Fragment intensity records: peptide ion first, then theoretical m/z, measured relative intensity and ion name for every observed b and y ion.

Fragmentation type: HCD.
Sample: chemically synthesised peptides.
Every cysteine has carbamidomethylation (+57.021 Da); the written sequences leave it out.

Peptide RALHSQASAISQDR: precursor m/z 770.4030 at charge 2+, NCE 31
175.1190	100	y1
461.7463	11	b9(2+)
478.2885	12	b4
505.2365	6	y4
600.2918	8	y11(2+)
683.3471	16	b13(2+)
847.4268	8	y8
1035.5695	25	b10
1062.5175	8	y10
1122.6014	9	b11
1250.6600	6	b12
1365.6870	93	b13
1383.6975	19	y13

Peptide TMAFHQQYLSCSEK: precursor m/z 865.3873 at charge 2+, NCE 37
147.1128	56	y1
233.0954	100	b2
304.1326	59	b3
363.1874	52	y3
523.2181	37	y4
610.2501	37	y5
723.3342	43	y6
886.3975	37	y7
1007.4404	32	b8

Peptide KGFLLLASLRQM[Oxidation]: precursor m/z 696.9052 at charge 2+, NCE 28
166.0532	100	y1
186.1237	7	b2
294.1118	8	y2
333.1921	19	b3
446.2762	43	b4
450.2129	12	y3
550.3530	6	b10(2+)
559.3602	54	b5
563.2970	10	y4
614.3823	14	b11(2+)
650.3290	47	y5
672.4443	32	b6
721.3661	83	y6
743.4814	16	b7
830.5134	5	b8
834.4502	85	y7
947.5342	48	y8
1060.6183	19	y9
1207.6868	4	y10
1264.7083	21	y11

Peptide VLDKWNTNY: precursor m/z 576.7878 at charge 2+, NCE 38
182.0812	100	y1
213.1598	83	b2
296.1241	40	y2
328.1867	28	b3
397.1718	10	y3
413.1981	7	y6(2+)
429.2294	13	b7(2+)
456.2816	24	b4
511.2147	6	y4
642.3610	47	b5
697.2940	13	y5
756.4039	27	b6
825.3890	11	y6
857.4516	15	b7
940.4159	21	y7
1053.5000	7	y8

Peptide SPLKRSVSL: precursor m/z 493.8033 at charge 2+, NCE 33
132.1019	24	y1
185.0921	45	b2
219.1339	28	y2
298.1761	8	b3
345.2189	4	y6(2+)
384.7400	36	b7(2+)
401.7609	16	y7(2+)
428.2560	23	b8(2+)
450.2873	100	y8(2+)
561.3355	24	y5
689.4304	67	y6
768.4727	17	b7
802.5145	74	y7
855.5047	9	b8
899.5673	11	y8